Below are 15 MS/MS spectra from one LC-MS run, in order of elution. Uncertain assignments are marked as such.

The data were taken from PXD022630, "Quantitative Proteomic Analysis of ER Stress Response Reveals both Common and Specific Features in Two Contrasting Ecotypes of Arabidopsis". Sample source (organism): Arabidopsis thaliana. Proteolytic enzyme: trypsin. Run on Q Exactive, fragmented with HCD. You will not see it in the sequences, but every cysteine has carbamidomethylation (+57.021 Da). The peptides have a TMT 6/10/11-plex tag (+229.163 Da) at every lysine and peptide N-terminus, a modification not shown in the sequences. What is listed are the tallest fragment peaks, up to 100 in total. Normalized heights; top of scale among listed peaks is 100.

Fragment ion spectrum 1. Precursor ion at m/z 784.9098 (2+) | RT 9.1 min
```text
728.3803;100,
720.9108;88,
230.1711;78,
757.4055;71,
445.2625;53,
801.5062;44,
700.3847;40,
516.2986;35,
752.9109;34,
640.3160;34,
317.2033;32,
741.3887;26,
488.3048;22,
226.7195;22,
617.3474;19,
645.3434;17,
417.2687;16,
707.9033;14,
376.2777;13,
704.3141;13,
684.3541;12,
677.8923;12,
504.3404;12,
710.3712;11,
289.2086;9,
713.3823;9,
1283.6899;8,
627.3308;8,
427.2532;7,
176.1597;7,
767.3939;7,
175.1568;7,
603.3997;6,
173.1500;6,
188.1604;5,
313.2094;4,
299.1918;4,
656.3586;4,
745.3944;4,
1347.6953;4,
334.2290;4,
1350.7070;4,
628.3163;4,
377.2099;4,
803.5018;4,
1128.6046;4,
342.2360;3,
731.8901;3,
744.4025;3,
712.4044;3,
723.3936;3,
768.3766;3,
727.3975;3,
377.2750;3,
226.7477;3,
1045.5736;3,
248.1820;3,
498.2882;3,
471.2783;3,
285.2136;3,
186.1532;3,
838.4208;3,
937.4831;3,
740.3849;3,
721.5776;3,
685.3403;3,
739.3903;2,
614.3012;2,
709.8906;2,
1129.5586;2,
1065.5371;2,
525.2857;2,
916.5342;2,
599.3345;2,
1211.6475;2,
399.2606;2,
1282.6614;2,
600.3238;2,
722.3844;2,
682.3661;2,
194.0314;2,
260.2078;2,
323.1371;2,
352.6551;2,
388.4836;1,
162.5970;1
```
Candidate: M[+15.9949]M[+15.9949]EDPTVQK [85%]
Theoretical neutral mass: 1567.7992 Da | Bond coverage: 7 of 8 | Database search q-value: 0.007 | Measured neutral mass: 1567.805 Da
Marked peaks: 376.2777 = y1+, 504.3404 = y2+, 603.3997 = y3+, 801.5062 = y5+, 916.5342 = y6+, 1045.5736 = y7+, 377.2099 = b1+, 1128.6046 = y8-CH4SO+, 704.3141 = b4-CH4SO+, 1129.5586 = b8-CH4SO+, 752.9109 = precursor-CH4SO++, 230.1711 = whole tag, 377.2750 = y1+ isotope

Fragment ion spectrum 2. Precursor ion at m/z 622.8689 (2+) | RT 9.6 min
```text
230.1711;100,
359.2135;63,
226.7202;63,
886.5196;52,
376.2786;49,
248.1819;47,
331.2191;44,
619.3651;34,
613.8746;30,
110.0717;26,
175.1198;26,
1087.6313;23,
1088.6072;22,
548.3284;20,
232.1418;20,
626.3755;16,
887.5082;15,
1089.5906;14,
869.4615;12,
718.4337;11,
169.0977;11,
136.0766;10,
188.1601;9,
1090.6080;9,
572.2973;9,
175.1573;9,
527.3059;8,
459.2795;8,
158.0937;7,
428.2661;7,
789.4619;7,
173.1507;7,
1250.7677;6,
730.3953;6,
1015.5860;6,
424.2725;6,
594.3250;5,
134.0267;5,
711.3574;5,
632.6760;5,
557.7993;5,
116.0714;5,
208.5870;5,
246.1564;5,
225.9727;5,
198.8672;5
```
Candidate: EPAVAGDK [95%]
Theoretical neutral mass: 1243.7178 Da | Bond coverage: 5 of 7 | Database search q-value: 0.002 | Measured neutral mass: 1243.723 Da
Marked peaks: 376.2786 = y1+, 548.3284 = y3+, 619.3651 = y4+, 718.4337 = y5+, 886.5196 = y7+, 359.2135 = b1+, 527.3059 = b3+, 626.3755 = b4+, 869.4615 = b7+, 331.2191 = a1+, 169.0977 = int PA, 230.1711 = whole tag, 887.5082 = y7+ isotope

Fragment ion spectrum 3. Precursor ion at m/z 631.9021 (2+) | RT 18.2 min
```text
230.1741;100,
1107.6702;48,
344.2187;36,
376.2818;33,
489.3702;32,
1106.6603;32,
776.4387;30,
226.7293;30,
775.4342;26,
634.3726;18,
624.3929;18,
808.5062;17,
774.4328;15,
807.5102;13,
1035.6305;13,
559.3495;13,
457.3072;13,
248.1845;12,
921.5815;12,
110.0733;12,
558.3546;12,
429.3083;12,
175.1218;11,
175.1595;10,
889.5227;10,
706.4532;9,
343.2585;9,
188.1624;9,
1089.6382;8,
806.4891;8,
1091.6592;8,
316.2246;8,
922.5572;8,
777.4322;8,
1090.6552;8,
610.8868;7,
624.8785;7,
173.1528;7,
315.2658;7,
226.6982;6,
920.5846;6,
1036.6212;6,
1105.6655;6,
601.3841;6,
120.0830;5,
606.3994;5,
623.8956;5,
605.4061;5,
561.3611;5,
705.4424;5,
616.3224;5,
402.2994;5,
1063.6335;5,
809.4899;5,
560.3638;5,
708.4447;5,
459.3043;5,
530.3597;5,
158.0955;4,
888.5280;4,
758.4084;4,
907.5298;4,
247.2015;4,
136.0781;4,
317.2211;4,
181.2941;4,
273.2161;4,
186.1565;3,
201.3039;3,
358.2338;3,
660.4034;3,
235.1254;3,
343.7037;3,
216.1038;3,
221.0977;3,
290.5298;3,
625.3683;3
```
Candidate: NITTDLK [85%]
Theoretical neutral mass: 1261.7647 Da | Bond coverage: 5 of 6 | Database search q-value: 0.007 | Measured neutral mass: 1261.790 Da
Marked peaks: 376.2818 = y1+, 489.3702 = y2+, 705.4424 = y4+, 806.4891 = y5+, 344.2187 = b1+, 457.3072 = b2+, 558.3546 = b3+, 774.4328 = b5+, 316.2246 = a1+, 429.3083 = a2+, 530.3597 = a3+, 230.1741 = whole tag

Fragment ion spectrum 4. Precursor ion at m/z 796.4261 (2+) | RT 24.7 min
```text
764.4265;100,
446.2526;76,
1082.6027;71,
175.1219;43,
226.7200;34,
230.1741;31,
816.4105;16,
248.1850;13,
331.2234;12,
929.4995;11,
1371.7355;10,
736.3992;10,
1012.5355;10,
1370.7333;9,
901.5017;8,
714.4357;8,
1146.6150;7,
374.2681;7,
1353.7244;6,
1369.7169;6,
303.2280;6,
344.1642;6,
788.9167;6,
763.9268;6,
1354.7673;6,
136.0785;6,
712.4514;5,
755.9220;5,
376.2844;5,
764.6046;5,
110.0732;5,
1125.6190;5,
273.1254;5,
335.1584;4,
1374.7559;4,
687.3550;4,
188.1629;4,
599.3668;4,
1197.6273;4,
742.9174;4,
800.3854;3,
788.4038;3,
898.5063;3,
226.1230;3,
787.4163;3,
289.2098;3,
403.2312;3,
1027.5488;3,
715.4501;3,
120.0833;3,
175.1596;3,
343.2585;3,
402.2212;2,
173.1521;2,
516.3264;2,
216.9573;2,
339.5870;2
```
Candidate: TDPSGEIM[+15.9949]ILDR [95%]
Theoretical neutral mass: 1590.8126 Da | Bond coverage: 8 of 11 | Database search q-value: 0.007 | Measured neutral mass: 1590.838 Da
Marked peaks: 175.1219 = y1+, 403.2312 = y3+, 516.3264 = y4+, 1146.6150 = y10+, 331.2234 = b1+, 446.2526 = b2+, 687.3550 = b5+, 816.4105 = b6+, 929.4995 = b7+, 273.1254 = y2-NH3+, 599.3668 = y5-CH4SO+, 712.4514 = y6-CH4SO+, 898.5063 = y8-CH4SO+, 1082.6027 = y10-CH4SO+, 1197.6273 = y11-CH4SO+, 1012.5355 = b8-CH4SO+, 1125.6190 = b9-CH4SO+, 1353.7244 = b11-CH4SO+, 303.2280 = a1+, 788.4038 = a6+, 901.5017 = a7+, 764.4265 = precursor-CH4SO++, 787.4163 = precursor-H2O++, 230.1741 = whole tag

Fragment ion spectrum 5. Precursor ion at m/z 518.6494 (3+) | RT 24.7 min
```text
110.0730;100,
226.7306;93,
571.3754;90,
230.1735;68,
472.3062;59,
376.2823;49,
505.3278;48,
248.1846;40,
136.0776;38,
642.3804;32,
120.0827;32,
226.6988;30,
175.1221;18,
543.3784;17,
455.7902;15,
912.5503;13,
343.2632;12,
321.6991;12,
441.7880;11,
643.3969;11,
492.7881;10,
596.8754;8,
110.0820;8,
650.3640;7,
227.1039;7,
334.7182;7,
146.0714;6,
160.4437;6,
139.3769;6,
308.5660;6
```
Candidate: IEVPPFHEK [95%]
Theoretical neutral mass: 1552.9019 Da | Bond coverage: 6 of 8 | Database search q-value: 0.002 | Measured neutral mass: 1552.926 Da
Marked peaks: 376.2823 = y1+, 505.3278 = y2+, 642.3804 = y3+, 321.6991 = y3++, 343.2632 = b1+, 472.3062 = b2+, 571.3754 = b3+, 912.5503 = b6+, 543.3784 = a3+, 110.0730 = imm. H, 120.0827 = imm. F, 230.1735 = whole tag

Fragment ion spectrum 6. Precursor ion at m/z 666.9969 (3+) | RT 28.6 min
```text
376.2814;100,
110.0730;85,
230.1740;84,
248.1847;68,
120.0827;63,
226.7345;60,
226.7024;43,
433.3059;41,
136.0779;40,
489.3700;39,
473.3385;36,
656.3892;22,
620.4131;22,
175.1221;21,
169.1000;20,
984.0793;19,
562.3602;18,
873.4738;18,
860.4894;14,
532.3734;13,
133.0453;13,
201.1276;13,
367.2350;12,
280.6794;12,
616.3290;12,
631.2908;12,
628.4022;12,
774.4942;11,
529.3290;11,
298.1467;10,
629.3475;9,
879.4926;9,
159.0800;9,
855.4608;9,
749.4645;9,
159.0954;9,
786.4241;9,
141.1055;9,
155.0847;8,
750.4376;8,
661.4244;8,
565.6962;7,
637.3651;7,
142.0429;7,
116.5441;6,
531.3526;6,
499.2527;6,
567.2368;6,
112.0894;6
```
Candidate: unknown
Measured neutral mass: 1997.969 Da

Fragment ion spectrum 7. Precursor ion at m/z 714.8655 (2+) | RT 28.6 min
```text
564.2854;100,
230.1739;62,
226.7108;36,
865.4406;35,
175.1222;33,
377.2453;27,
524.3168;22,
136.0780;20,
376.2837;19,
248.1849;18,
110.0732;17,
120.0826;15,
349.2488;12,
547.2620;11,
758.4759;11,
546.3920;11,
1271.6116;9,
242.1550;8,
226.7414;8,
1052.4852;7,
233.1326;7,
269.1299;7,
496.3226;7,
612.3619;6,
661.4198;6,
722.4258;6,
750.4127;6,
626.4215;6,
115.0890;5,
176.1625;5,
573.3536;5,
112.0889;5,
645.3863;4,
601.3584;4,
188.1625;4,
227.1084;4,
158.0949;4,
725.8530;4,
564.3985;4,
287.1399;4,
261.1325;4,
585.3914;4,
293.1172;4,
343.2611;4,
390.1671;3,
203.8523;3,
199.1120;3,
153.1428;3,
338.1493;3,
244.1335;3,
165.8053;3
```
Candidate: FFPEDPYER [85%]
Theoretical neutral mass: 1427.6924 Da | Bond coverage: 5 of 8 | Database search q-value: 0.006 | Measured neutral mass: 1427.716 Da
Marked peaks: 175.1222 = y1+, 564.2854 = y4+, 1052.4852 = y8+, 377.2453 = b1+, 524.3168 = b2+, 750.4127 = b4+, 865.4406 = b5+, 158.0949 = y1-NH3+, 287.1399 = y2-NH3+, 547.2620 = y4-NH3+, 349.2488 = a1+, 496.3226 = a2+, 722.4258 = a4+, 199.1120 = int PE-CO, 227.1084 = int PE, 233.1326 = int PY-CO, 261.1325 = int PY, 293.1172 = int YE, 390.1671 = int PYE, 112.0889 = imm. R-NH3, 120.0826 = imm. F, 136.0780 = imm. Y, 230.1739 = whole tag

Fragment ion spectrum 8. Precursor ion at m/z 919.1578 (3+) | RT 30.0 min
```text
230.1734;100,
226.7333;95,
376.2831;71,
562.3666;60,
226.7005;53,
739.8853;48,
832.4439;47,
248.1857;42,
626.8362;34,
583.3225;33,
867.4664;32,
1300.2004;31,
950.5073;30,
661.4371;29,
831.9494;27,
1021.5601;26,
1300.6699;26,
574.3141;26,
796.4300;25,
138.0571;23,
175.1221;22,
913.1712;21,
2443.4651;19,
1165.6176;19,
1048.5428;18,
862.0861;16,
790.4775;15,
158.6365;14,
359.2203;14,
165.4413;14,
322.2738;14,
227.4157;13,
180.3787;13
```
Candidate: no peptide assigned
Measured neutral mass: 2754.452 Da

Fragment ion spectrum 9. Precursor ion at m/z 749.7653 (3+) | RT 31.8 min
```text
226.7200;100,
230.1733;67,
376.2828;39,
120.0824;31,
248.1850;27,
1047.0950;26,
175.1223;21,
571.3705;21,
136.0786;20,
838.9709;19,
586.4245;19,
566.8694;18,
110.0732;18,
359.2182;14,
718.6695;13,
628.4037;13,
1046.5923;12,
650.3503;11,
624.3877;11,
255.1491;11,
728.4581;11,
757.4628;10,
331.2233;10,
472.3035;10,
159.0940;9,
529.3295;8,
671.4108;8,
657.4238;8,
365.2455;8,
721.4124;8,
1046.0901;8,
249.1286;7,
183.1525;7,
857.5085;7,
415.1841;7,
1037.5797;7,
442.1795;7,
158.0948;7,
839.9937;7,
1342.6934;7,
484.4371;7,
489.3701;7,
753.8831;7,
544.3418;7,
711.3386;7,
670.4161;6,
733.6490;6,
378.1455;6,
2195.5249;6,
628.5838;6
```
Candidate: EIVWQDDNYIRPIK [98%]
Theoretical neutral mass: 2246.2465 Da | Bond coverage: 9 of 13 | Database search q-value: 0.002 | Measured neutral mass: 2246.274 Da
Marked peaks: 376.2828 = y1+, 489.3701 = y2+, 586.4245 = y3+, 566.8694 = y7++, 624.3877 = y8++, 838.9709 = y11++, 359.2182 = b1+, 472.3035 = b2+, 571.3705 = b3+, 757.4628 = b4+, 331.2233 = a1+, 136.0786 = imm. Y, 159.0940 = imm. W, 230.1733 = whole tag

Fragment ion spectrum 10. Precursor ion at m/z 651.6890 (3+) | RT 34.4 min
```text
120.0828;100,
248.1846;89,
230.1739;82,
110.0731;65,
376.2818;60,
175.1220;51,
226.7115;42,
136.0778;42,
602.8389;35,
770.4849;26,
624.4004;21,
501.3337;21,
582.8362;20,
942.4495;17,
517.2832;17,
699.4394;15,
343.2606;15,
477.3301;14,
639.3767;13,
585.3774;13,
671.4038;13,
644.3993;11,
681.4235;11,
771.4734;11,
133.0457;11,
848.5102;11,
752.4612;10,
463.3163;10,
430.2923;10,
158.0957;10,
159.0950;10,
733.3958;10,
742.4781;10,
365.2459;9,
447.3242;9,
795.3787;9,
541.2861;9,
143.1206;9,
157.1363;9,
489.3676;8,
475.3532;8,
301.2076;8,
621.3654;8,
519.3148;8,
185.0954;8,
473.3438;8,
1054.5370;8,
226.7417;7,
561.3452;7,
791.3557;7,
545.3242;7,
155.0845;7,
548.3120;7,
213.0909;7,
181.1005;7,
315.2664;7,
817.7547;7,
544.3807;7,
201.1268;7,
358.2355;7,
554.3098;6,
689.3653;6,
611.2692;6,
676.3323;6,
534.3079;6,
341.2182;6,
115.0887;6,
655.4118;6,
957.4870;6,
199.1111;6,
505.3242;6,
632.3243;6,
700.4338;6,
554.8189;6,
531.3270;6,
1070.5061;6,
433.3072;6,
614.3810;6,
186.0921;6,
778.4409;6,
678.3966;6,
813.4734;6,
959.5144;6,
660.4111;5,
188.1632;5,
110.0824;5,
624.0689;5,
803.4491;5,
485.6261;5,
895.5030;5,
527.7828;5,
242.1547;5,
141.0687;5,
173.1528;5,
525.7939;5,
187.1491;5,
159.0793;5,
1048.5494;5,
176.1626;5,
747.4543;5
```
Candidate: LSAPTAIQFYDVQDR [98%]
Theoretical neutral mass: 1952.0206 Da | Bond coverage: 10 of 14 | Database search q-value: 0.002 | Measured neutral mass: 1952.045 Da
Marked peaks: 175.1220 = y1+, 517.2832 = y4+, 795.3787 = y6+, 942.4495 = y7+, 1070.5061 = y8+, 343.2606 = b1+, 430.2923 = b2+, 501.3337 = b3+, 699.4394 = b5+, 770.4849 = b6+, 158.0957 = y1-NH3+, 681.4235 = b5-H2O+, 752.4612 = b6-H2O+, 315.2664 = a1+, 473.3438 = a3+, 742.4781 = a6+, 120.0828 = imm. F, 136.0778 = imm. Y, 230.1739 = whole tag, 700.4338 = b5+ isotope

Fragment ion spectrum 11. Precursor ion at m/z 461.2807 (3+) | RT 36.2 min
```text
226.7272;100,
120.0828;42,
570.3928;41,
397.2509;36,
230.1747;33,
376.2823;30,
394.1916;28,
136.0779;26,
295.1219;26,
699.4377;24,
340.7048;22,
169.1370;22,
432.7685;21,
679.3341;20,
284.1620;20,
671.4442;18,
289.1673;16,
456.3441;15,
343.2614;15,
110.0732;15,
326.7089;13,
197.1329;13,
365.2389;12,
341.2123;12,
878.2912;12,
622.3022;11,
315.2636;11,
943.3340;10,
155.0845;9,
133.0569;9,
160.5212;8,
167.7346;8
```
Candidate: none found
Measured neutral mass: 1380.820 Da

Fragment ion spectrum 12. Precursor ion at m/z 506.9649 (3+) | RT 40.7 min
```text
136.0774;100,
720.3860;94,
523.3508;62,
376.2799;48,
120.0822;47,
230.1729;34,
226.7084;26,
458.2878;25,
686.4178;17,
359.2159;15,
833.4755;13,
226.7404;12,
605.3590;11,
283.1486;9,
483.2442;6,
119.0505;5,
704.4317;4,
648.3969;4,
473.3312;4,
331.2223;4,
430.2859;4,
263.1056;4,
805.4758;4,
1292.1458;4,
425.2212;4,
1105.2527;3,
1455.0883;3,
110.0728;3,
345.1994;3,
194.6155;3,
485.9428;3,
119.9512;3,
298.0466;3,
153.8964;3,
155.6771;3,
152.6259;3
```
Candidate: EVFDIYFK [98%]
Theoretical neutral mass: 1517.8536 Da | Bond coverage: 7 of 7 | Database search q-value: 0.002 | Measured neutral mass: 1517.873 Da
Marked peaks: 376.2799 = y1+, 523.3508 = y2+, 686.4178 = y3+, 359.2159 = b1+, 458.2878 = b2+, 605.3590 = b3+, 720.3860 = b4+, 833.4755 = b5+, 331.2223 = a1+, 805.4758 = a5+, 263.1056 = int FD, 120.0822 = imm. F, 136.0774 = imm. Y, 230.1729 = whole tag

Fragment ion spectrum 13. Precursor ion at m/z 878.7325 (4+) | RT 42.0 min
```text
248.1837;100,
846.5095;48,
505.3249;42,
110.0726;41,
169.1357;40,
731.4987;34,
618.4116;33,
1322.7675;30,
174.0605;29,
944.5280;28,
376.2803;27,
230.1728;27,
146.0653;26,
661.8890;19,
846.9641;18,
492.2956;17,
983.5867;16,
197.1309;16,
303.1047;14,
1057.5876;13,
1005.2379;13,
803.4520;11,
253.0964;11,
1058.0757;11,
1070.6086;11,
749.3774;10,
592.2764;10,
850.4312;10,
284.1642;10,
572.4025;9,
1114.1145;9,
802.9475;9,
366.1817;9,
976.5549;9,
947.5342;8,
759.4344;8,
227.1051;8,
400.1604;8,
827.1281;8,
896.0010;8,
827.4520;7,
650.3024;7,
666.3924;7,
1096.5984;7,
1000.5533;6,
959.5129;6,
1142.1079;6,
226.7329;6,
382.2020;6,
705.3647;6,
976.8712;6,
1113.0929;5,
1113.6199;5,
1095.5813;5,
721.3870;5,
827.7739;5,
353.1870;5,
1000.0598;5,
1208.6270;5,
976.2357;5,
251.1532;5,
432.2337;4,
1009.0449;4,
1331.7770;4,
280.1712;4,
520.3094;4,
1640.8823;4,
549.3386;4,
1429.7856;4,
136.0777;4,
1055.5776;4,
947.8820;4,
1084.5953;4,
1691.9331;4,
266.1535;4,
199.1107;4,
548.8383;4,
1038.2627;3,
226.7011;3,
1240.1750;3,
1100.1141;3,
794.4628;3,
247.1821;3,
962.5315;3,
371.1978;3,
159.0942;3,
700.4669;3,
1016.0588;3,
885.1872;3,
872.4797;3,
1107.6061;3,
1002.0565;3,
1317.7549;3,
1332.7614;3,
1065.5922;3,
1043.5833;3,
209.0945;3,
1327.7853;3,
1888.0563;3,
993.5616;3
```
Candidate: none found
Measured neutral mass: 3510.901 Da

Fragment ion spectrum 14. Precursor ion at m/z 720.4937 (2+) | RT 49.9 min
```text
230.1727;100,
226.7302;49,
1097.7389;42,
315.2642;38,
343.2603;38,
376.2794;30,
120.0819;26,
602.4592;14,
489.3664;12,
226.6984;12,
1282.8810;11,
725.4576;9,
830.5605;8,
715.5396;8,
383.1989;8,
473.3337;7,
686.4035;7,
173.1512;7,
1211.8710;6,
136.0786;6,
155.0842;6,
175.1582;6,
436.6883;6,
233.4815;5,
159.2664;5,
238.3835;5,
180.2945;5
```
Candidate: IPGIDILLK [98%]
Theoretical neutral mass: 1438.9529 Da | Bond coverage: 6 of 8 | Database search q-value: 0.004 | Measured neutral mass: 1438.973 Da
Marked peaks: 376.2794 = y1+, 489.3664 = y2+, 602.4592 = y3+, 715.5396 = y4+, 830.5605 = y5+, 1097.7389 = y8+, 343.2603 = b1+, 725.4576 = b5+, 315.2642 = a1+, 155.0842 = int PG, 383.1989 = int PGID, 230.1727 = whole tag

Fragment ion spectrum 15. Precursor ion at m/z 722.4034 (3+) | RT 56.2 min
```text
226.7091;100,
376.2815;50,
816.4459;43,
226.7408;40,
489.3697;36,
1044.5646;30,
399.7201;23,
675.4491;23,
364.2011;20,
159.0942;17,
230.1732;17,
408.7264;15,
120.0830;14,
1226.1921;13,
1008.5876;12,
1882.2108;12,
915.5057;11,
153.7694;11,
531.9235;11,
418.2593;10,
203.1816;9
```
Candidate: TSPETAVEIFDAWIK [90%]
Theoretical neutral mass: 2164.1822 Da | Bond coverage: 8 of 14 | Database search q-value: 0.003 | Measured neutral mass: 2164.188 Da
Marked peaks: 376.2815 = y1+, 489.3697 = y2+, 675.4491 = y3+, 1008.5876 = y6+, 418.2593 = b2+, 816.4459 = b6+, 915.5057 = b7+, 1044.5646 = b8+, 120.0830 = imm. F, 159.0942 = imm. W, 230.1732 = whole tag